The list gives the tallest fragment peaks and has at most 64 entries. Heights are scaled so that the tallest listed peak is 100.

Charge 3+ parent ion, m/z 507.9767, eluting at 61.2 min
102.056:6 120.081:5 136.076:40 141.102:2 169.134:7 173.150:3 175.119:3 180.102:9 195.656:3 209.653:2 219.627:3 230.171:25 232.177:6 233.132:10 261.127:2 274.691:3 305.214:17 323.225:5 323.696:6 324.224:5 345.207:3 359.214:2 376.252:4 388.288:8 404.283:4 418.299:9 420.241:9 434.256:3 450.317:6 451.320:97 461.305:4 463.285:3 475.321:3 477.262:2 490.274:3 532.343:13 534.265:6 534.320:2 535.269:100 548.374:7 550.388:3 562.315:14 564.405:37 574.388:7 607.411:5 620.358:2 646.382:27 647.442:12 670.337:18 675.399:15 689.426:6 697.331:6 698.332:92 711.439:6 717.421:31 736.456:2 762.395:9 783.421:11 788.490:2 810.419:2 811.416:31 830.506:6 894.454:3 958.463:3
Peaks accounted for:
451.320	y1 +K(+304.21)
548.374	y2 +P
274.691	y2(2+)
647.442	y3 +V
324.224	y3(2+)
762.395	b4
102.056	Imm-E
305.214	cleaved tag
Interpretation: (+304.21)-NVEDLVPK(+304.21) (55%)
Neutral mass: 1520.908 Da

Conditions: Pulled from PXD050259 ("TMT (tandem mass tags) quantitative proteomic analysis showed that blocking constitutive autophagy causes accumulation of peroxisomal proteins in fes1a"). The specimen is from Arabidopsis thaliana. Experimental condition: material: seedlings; medium: MS solid medium. Digestion: trypsin. The instrument in this experiment was Q Exactive HF; ions were fragmented by HCD.